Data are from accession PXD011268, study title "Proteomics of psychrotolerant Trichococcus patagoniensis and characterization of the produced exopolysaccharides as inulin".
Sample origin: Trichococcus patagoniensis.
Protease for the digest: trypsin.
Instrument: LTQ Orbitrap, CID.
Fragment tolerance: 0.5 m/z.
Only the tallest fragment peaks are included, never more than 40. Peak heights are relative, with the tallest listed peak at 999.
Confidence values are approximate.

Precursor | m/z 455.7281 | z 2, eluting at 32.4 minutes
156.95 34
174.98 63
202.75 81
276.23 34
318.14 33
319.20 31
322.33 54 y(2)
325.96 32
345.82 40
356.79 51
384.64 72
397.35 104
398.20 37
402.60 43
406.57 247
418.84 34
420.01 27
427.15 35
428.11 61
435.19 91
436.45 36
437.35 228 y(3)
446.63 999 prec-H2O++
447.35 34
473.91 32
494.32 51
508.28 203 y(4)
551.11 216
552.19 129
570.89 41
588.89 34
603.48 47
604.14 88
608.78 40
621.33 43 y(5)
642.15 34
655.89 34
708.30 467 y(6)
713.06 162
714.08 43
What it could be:
1) AMSLADFR (0.99)
Mods: none; Error: +4.2 ppm; Bond coverage: 5 of 7; Protein: Isoleucine--tRNA ligase (ileS, A0A2T5IR36); Species: Trichococcus patagoniensis; Order not shown by the fragments: A1-M2, F7-R8